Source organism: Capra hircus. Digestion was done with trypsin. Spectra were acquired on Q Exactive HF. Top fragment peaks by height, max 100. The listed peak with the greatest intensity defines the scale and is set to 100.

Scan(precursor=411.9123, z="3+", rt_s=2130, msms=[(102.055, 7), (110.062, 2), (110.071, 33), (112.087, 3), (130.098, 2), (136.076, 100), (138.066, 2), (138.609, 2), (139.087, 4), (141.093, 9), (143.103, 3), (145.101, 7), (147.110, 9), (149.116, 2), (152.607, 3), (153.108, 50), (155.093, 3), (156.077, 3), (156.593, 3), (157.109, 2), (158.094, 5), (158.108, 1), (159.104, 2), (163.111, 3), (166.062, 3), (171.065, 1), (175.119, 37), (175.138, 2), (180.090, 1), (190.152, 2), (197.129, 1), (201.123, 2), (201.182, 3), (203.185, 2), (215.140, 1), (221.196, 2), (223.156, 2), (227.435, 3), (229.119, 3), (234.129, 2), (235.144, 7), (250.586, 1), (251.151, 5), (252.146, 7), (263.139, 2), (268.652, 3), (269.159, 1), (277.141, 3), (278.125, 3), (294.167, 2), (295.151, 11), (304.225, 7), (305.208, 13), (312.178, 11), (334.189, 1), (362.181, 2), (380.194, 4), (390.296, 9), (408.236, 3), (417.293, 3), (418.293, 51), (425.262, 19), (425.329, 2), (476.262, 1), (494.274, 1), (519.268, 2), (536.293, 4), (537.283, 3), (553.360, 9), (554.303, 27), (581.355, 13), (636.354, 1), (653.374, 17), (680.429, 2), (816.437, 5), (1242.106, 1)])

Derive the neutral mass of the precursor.
The calculation (m/z − 1.00728) × 3 returns 1232.715 Da.

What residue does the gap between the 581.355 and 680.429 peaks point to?
Gap: 99.074 | Match: valine (V) | Residue mass: 99.068

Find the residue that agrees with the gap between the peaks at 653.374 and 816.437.
Gap of 163.063 observed, consistent with residue mass 163.063 for tyrosine (Y).

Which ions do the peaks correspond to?
* 175.119 = y_1+ +R
* 312.178 = y_2+ +H
* 156.593 = y_2++
* 425.262 = y_3+ +L
* 554.303 = y_4+ +E
* 653.374 = y_5+ +V
* 816.437 = y_6+ +Y
* 418.293 = b_1+ +[iTRAQ8plex]-L
* 581.355 = b_2+ +Y
* 680.429 = b_3+ +V
* 157.109 = y_1-H2O+
* 158.094 = y_1-NH3+
* 294.167 = y_2-H2O+
* 295.151 = y_2-NH3+
* 408.236 = y_3-NH3+
* 536.293 = y_4-H2O+
* 537.283 = y_4-NH3+
* 268.652 = y_4-H2O++
* 553.360 = a_2+
* 201.123 = VE-CO internal
* 223.156 = LH-CO internal
* 229.119 = VE internal
* 235.144 = YV-CO internal
* 251.151 = LH internal
* 263.139 = YV internal
* 362.181 = ELH-H2O internal
* 380.194 = ELH internal
* 102.055 = immonium E
* 110.071 = immonium H
* 112.087 = immonium R-NH3
* 136.076 = immonium Y

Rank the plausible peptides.
[iTRAQ8plex]-LYVELHR
Match confidence: 99%

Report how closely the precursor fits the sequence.
Calc. m/z 411.9134, error -2.7 ppm.

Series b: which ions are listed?
b1, b2 and b3.